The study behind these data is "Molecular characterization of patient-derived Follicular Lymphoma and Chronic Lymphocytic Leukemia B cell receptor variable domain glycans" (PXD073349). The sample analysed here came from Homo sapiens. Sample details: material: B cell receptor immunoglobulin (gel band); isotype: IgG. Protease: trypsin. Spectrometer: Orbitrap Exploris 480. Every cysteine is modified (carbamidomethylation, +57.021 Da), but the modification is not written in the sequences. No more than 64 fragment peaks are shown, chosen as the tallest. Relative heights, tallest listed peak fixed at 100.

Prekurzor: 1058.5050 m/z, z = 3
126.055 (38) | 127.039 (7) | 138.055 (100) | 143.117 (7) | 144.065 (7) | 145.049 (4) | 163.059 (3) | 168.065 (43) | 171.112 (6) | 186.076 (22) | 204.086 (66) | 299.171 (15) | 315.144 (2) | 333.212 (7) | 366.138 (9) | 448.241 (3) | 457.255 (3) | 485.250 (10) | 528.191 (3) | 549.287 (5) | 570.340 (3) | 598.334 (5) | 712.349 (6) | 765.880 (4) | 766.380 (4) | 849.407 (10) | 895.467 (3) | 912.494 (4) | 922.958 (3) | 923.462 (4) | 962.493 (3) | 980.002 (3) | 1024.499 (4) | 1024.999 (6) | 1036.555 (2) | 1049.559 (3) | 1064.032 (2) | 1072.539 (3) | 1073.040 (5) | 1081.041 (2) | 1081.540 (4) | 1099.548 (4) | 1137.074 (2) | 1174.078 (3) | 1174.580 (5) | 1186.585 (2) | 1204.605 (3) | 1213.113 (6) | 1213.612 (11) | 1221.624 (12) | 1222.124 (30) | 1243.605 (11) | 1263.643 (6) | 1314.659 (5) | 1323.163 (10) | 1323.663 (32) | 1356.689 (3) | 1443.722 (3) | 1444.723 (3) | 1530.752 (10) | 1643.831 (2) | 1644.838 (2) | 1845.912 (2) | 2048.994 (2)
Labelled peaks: none
Top hit: no confident match